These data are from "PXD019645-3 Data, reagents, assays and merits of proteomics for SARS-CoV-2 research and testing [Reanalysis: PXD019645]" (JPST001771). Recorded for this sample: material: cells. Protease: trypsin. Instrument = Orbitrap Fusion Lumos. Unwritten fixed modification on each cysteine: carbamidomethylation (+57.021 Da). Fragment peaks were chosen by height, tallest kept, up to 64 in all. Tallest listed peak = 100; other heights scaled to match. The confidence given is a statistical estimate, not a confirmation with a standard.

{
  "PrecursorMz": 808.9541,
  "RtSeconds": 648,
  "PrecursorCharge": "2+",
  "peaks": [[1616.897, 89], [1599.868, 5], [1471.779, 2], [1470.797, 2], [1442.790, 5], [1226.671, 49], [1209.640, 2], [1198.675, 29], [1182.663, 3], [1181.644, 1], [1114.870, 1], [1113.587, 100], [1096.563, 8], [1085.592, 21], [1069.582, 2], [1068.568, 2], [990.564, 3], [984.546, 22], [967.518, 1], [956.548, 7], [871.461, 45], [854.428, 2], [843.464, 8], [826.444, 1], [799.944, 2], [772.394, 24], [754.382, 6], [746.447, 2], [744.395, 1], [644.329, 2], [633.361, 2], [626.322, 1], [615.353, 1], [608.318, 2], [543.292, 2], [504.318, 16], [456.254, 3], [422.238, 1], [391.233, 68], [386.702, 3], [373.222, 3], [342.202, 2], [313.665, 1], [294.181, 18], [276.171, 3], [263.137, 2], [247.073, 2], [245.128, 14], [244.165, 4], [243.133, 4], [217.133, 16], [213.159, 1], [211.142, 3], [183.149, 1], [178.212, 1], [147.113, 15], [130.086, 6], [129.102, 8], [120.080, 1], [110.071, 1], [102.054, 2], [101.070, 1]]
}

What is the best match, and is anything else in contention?
#1 RVAESTQVLELPFK, probability 0.99

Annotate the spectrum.
101.070  Q immonium
102.054  E immonium
120.080  F immonium
129.102  y1-H2O+
130.086  y1-NH3+
147.113  y1+
183.149  LP-CO internal
211.142  LP internal
213.159  VL internal
217.133  PF-CO internal
243.133  LE internal
245.128  PF internal
276.171  y2-H2O+
294.181  y2+
342.202  VLE internal
373.222  y3-H2O+
386.702  b7++
391.233  y3+
456.254  b4+
504.318  y4+
543.292  b5+
615.353  y5-H2O+
626.322  b6-H2O+
633.361  y5+
644.329  b6+
744.395  a7+
746.447  y6+
754.382  b7-H2O+
772.394  b7+
799.944  precursor-H2O++
843.464  a8+
854.428  b8-NH3+
871.461  b8+
956.548  y8-NH3+
967.518  b9-NH3+
984.546  b9+
1085.592  a10+
1096.563  b10-NH3+
1113.587  b10+
1198.675  a11+
1209.640  b11-NH3+
1226.671  b11+
1442.790  y13-H2O+
1470.797  b13+
1616.897  precursor+

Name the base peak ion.
The ion at m/z 1113.587 is b10+, corresponding to the first 10 residues (RVAESTQVLE), charge 1+.